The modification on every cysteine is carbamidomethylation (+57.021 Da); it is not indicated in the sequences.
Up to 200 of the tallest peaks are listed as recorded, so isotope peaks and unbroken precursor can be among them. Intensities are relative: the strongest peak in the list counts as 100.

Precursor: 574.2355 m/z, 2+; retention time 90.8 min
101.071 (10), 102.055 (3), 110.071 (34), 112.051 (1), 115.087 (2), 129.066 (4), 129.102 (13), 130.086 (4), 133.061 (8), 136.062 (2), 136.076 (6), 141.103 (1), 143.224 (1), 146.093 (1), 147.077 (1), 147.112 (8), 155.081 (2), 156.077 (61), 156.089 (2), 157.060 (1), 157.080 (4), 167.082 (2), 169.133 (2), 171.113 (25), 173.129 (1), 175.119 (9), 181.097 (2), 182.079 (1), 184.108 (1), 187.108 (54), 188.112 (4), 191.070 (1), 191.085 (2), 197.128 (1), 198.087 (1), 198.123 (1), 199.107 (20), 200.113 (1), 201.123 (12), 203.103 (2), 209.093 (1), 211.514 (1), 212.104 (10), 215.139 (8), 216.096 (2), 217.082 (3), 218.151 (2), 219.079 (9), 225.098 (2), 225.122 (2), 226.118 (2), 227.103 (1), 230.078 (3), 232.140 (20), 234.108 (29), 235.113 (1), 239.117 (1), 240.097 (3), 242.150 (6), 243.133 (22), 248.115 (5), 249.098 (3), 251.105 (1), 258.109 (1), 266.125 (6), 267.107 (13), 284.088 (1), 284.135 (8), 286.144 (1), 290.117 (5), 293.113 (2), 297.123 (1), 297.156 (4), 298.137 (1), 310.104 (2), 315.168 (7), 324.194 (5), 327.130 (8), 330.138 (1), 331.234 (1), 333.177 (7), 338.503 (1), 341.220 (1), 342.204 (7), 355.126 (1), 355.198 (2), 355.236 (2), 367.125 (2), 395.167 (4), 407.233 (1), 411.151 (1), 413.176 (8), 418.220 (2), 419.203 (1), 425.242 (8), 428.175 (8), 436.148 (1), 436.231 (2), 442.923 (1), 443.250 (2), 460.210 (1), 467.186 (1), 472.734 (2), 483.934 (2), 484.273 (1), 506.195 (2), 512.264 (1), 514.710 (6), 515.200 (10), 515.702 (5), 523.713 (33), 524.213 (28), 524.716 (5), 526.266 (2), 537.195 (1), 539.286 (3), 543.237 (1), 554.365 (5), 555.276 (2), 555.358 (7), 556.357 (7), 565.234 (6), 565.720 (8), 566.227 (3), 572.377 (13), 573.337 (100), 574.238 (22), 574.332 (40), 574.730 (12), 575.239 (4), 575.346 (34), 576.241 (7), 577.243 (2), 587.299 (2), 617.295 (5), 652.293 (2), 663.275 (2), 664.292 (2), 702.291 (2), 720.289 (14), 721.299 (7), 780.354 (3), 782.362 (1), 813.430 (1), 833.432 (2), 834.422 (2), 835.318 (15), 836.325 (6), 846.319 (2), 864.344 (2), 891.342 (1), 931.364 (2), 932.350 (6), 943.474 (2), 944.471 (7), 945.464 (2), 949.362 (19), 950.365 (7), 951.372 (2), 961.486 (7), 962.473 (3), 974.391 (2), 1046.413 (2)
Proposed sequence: TPNDGSYEQH 0.99
PTMs: none
Calculated monoisotopic mass: 1146.4578 Da
Bonds covered: 9 of 9
Source protein: C2 domain-containing protein 5 (C2CD5, Q86YS7)
Location: 601-610
Assigned peaks: Imm-Q at 101.071, Imm-E at 102.055, Imm-H at 110.071, Imm-Y at 136.076, y1 at 156.077, y1 13C at 157.080, a2 at 171.113, b2-H2O at 181.097, int(PN-CO) at 184.108, b2 at 199.107, b2 13C at 200.113, int(PN) at 212.104, int(ND) at 230.078, int(EQ-H2O) at 240.097, int(EQ) at 258.109, y2-H2O at 266.125, y2-NH3 at 267.107, y2 at 284.135, int(YE) at 293.113, int(PND) at 327.130, y3-H2O at 395.167, b4-NH3 at 411.151, y3 at 413.176, b4 at 428.175, b5-H2O at 467.186, y9-H2O 2+ at 514.710, y9-NH3 2+ at 515.200, y9-NH3 2+ 13C at 515.702, y9 2+ at 523.713, y9 2+ 13C at 524.213, y9 2+ 13C2 at 524.716, precursor-H2O 2+ at 565.234, precursor-NH3 2+ at 565.720, precursor-NH3 2+ 13C at 566.227, precursor 2+ at 574.238, y4 at 576.241, y4 13C at 577.243, y5 at 663.275, y6-H2O at 702.291, y6 at 720.289, y7 at 835.318, y7 13C at 836.325, b8-H2O at 846.319, b8 at 864.344, y8-H2O at 931.364, y8-NH3 at 932.350, y8 at 949.362, y8 13C at 950.365, y8 13C2 at 951.372, b9-H2O at 974.391, y9 at 1046.413

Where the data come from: The sample under study is from Homo sapiens. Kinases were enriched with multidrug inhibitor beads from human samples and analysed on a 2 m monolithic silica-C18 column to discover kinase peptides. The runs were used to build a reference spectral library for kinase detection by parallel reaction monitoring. The sample: extract: multidrug inhibitor bead kinase enrichment; method: 2 m monolithic silica-C18 column, Q Exactive. Precursors were fragmented using HCD.